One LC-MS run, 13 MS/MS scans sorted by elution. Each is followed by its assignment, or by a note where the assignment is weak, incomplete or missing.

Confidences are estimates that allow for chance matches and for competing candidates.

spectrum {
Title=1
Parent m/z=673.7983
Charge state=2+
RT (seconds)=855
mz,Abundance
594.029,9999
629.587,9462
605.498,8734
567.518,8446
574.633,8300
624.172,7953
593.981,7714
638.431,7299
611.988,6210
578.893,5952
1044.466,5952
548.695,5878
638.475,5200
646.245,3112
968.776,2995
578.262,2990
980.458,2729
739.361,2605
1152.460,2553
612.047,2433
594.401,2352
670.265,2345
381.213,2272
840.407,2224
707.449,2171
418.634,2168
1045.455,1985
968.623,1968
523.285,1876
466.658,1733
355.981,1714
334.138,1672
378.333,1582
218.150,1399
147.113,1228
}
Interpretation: SSQGM(ox)TSEAAYAK (probable, 90%)
Intensity explained: 12%
Residues the ladder does not order: S1-Q3, G4-M5, S7-E8
Interpreted peaks: 147.113 (y1) | 218.150 (y2) | 381.213 (y3) | 523.285 (y5) | 739.361 (y7) | 840.407 (y8) | 1044.466 (y10)

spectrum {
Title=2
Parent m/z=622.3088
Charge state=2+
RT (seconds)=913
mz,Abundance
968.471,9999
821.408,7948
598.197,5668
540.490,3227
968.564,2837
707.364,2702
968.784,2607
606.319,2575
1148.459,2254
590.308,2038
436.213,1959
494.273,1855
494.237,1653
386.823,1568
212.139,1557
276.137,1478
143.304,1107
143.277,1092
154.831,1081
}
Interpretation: M(ox)KFNTAVSSSR (secure, 99%)
Intensity explained: 55%
Protein: Ribosomal protein L26 (SS50377_15927, V6LU03)
Residues the ladder does not order: M1-K2, A6-V7, S8-R11
Interpreted peaks: 436.213 (y4) | 606.319 (y6) | 707.364 (y7) | 821.408 (y8) | 968.471 (y9) | 276.137 (b2) | 212.139 (b2-CH4SO) | 590.308 (prec-CH4SO++)

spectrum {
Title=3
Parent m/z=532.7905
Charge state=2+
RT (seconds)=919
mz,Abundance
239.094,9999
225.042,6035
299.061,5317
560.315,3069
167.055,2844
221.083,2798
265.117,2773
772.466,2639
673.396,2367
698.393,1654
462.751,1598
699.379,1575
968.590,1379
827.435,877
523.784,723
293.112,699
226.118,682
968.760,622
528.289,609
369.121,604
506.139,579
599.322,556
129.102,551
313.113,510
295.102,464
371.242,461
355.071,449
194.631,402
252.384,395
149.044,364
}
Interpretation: EYVIGNKNK (probable, 90%)
Intensity explained: 25%
Protein: Uncharacterized protein (SS50377_18605, V6LBI4)
Residues the ladder does not order: E1-Y2, G5-K9
Interpreted peaks: 560.315 (y5) | 673.396 (y6) | 772.466 (y7) | 293.112 (b2) | 129.102 (y1-H2O) | 371.242 (y3-H2O) | 265.117 (a2) | 523.784 (prec-H2O++)

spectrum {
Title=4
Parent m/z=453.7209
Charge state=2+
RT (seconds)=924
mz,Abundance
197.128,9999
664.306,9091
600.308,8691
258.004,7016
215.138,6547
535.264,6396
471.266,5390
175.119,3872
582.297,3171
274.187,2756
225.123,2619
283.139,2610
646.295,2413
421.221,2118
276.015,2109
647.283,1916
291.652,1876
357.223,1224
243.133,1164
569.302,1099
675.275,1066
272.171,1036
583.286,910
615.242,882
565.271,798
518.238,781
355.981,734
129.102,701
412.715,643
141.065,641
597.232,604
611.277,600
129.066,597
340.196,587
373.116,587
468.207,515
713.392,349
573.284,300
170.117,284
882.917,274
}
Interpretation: ELENM(ox)VR (secure, 99%)
Intensity explained: 60%
Protein: Uncharacterized protein (SS50377_12728, V6LRE1)
Residues the ladder does not order: E1-L2
Interpreted peaks: 175.119 (y1) | 274.187 (y2) | 421.221 (y3) | 535.264 (y4) | 664.306 (y5) | 243.133 (b2) | 357.223 (y3-CH4SO) | 471.266 (y4-CH4SO) | 518.238 (y4-NH3) | 600.308 (y5-CH4SO) | 646.295 (y5-H2O) | 647.283 (y5-NH3) | 713.392 (y6-CH4SO) | 225.123 (b2-H2O) | 468.207 (b4-H2O) | 615.242 (b5-H2O) | 215.138 (a2)

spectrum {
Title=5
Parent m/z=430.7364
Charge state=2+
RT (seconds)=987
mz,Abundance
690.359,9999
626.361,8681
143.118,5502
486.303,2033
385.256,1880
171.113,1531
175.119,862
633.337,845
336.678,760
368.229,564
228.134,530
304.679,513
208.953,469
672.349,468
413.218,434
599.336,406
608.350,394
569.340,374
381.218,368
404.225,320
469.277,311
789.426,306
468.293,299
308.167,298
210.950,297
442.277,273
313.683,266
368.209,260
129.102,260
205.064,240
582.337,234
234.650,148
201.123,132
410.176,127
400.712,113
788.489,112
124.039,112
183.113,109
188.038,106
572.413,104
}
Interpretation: AVGM(ox)TPIR (secure, 99%)
Intensity explained: 87%
Protein: Ribosomal protein L13 (SS50377_18978, V6LAZ2)
Residues the ladder does not order: P6-I7
Interpreted peaks: 175.119 (y1) | 385.256 (y3) | 486.303 (y4) | 633.337 (y5) | 690.359 (y6) | 789.426 (y7) | 171.113 (b2) | 228.134 (b3) | 368.229 (y3-NH3) | 468.293 (y4-H2O) | 469.277 (y4-NH3) | 234.650 (y4-H2O++) | 569.340 (y5-CH4SO) | 308.167 (y5-H2O++) | 626.361 (y6-CH4SO) | 672.349 (y6-H2O) | 336.678 (y6-H2O++) | 143.118 (a2) | 205.064 (internal GM(ox))

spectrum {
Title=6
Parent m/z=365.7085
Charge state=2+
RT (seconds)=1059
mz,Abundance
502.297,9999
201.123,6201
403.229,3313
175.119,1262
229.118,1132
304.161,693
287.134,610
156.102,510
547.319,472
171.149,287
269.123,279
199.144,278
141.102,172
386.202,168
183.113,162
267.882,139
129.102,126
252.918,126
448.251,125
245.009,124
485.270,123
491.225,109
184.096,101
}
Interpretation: DLQGGLK (uncertain, 40%) or anything else (uncertain, 60%)
Interpreted peaks: 502.297 (y5) | 229.118 (b2) | 129.102 (y1-H2O) | 485.270 (y5-NH3) | 201.123 (a2)

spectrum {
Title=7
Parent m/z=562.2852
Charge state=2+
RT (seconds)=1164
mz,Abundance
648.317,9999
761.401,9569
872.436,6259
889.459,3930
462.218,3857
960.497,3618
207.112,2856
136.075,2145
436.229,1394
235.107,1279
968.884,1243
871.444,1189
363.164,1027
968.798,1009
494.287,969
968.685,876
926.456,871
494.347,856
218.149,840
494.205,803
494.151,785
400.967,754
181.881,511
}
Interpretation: YAQLSVDEAK (secure, 99%)
Intensity explained: 85%
Protein: Annexin (SS50377_10477, V6LZS9)
Residues the ladder does not order: S5-V6, D7-E8, A9-K10
Interpreted peaks: 218.149 (y2) | 462.218 (y4) | 648.317 (y6) | 761.401 (y7) | 889.459 (y8) | 960.497 (y9) | 235.107 (b2) | 363.164 (b3) | 871.444 (y8-H2O) | 872.436 (y8-NH3) | 436.229 (y8-H2O++) | 207.112 (a2) | 136.075 (immonium Y)

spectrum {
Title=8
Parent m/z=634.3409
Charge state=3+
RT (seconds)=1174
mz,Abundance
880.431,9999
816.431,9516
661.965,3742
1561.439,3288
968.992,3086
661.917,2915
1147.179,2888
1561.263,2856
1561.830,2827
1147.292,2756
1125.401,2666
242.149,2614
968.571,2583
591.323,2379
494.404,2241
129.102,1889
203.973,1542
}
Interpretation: IQQLKPANQPQYGIM(ox)R (uncertain, 60%) or anything else (uncertain, 40%)
Interpreted peaks: 880.431 (y7) | 242.149 (b2) | 591.323 (y5-CH4SO) | 816.431 (y7-CH4SO) | 1561.830 (b14-H2O)

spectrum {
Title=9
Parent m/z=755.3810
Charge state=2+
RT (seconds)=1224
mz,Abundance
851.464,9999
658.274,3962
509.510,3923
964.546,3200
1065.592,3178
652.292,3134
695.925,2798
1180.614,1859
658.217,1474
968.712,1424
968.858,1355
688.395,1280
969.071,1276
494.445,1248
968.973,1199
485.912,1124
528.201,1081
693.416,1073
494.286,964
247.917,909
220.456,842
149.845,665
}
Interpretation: NSQDTIYAQQITK (probable, 90%)
Intensity explained: 43%
Protein: Syntaxin 16 (SS50377_12304, V6M2W7)
Residues the ladder does not order: N1-Q3, A8-K13
Interpreted peaks: 688.395 (y6) | 851.464 (y7) | 964.546 (y8) | 1065.592 (y9) | 1180.614 (y10) | 528.201 (b5-H2O)

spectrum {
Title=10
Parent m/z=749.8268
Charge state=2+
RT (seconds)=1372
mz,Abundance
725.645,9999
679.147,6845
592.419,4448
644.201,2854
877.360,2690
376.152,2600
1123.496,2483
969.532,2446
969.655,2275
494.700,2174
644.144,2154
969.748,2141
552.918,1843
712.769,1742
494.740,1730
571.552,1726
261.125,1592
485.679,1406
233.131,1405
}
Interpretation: M(ox)LDFVNENDETR (probable, 90%)
Intensity explained: 20%
Residues the ladder does not order: M1-L2, F4-V5, N6-R12
Interpreted peaks: 877.360 (y7) | 1123.496 (y9) | 261.125 (b2) | 376.152 (b3) | 233.131 (a2)

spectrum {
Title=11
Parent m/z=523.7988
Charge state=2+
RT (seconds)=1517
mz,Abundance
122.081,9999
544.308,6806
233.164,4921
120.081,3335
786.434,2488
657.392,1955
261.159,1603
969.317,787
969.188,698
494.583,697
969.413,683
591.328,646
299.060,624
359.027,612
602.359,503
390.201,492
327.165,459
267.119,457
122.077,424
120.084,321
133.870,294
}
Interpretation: FLEIPQTAK (probable, 90%)
Intensity explained: 57%
Protein: Arsenical pump-driving ATPase (SS50377_15431, V6LK67)
Residues the ladder does not order: F1-L2, P5-K9
Interpreted peaks: 544.308 (y5) | 657.392 (y6) | 786.434 (y7) | 261.159 (b2) | 390.201 (b3) | 233.164 (a2) | 327.165 (internal PQT) | 120.081 (immonium F)

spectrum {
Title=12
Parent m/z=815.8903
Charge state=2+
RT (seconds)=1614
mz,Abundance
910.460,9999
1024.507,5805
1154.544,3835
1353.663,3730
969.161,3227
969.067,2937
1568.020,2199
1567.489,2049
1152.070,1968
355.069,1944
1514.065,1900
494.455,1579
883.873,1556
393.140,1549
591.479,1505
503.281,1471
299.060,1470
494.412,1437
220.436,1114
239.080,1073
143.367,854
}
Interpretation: YNSLENPFYTTGPK (probable, 90%)
Intensity explained: 39%
Protein: Lyso-PAF acetyltransferase / Lysophosphatidylcholine acyltransferase (SS50377_13829, V6LPR8)
Residues the ladder does not order: Y1-N2, S3-E5, P7-Y9, T10-K14
Interpreted peaks: 503.281 (y5) | 910.460 (y8) | 1024.507 (y9) | 1353.663 (y12)

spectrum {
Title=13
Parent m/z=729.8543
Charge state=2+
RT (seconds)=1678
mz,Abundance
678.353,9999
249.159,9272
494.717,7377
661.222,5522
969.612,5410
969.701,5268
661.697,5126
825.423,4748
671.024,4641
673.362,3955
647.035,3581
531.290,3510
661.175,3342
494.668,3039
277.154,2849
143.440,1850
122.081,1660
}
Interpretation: YLNDQFFEVQR (probable, 90%)
Intensity explained: 37%
Protein: Uncharacterized protein (SS50377_14775, V6LLW7)
Residues the ladder does not order: Y1-L2, N3-Q5, E8-R11
Interpreted peaks: 531.290 (y4) | 678.353 (y5) | 825.423 (y6) | 277.154 (b2) | 249.159 (a2)

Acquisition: The material is from Spironucleus salmonicida. Experimental condition: extract: native anti-HA co-immunoprecipitation eluate. Proteins were digested with trypsin. Spectrometer: Orbitrap Fusion Lumos.